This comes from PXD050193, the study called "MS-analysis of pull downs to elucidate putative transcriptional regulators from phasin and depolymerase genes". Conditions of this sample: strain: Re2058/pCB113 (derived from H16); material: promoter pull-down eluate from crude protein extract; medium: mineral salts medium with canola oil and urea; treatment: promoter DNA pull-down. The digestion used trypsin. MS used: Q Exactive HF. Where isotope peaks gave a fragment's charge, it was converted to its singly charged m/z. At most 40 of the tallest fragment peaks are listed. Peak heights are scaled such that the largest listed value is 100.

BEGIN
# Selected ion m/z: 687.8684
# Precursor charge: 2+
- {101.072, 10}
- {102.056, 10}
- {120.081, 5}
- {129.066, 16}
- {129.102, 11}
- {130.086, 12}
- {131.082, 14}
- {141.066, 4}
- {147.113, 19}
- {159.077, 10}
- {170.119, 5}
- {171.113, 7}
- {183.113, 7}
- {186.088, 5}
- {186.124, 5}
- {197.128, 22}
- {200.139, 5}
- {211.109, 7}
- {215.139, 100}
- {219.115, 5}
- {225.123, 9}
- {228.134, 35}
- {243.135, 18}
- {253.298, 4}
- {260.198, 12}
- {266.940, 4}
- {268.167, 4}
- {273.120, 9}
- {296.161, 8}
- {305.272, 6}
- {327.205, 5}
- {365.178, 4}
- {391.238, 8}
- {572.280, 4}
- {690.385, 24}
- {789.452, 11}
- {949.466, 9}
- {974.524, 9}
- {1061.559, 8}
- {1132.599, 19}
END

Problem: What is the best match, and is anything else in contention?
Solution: EIASGQVGIEMLK
Certainty: almost certain, 99%
Alternatives: none found

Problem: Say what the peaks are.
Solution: 101.072 Imm-Q, 102.056 a1, 129.102 y1-H2O, 130.086 y1-NH3, 131.082 AS-CO internal, 141.066 AS-H2O internal, 147.113 y1, 159.077 AS internal, 171.113 GI internal, 186.088 GQ internal, 200.139 QV-CO internal, 215.139 a2, 225.123 b2-H2O, 228.134 QV internal, 243.135 b2, 260.198 y2, 273.120 SGQ internal, 296.161 b3-H2O, 391.238 y3, 690.385 y6, 789.452 y7, 974.524 y9, 1061.559 y10, 1132.599 y11

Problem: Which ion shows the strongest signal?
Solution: The peak at m/z 215.139 comes from a2, that is, the first 2 residues (EI), charge 1+, minus CO.

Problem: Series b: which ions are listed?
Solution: b2.

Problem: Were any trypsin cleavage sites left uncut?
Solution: No missed sites.

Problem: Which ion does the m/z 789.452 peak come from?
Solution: m/z: 789.452 | Ion: y7 | Description: the last 7 residues (VGIEMLK), charge 1+